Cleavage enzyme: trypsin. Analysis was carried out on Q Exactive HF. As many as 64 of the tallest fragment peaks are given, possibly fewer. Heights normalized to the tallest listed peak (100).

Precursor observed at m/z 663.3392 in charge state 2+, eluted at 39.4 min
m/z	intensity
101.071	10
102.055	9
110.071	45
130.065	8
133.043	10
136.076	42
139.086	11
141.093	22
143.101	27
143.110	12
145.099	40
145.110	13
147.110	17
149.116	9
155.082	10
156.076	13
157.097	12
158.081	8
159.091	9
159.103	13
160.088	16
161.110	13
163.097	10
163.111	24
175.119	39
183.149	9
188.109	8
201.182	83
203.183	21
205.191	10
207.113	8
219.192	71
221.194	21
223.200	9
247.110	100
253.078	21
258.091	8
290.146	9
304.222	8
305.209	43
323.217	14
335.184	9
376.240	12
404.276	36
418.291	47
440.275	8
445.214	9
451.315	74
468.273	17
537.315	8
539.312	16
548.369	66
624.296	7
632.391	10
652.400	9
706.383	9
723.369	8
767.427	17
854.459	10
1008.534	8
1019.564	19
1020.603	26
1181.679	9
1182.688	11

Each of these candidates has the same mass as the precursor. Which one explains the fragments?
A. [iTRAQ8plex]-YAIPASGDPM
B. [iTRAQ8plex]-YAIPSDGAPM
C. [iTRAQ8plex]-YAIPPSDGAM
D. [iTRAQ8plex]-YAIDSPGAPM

D, which is [iTRAQ8plex]-YAIDSPGAPM.

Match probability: 99%
Fragment ions:
- y2, 247.110
- imm(Y), 136.076
- b1, 468.273
- b4, 767.427
- b2, 539.312
- b5, 854.459
- b3, 652.400
- b7, 1008.534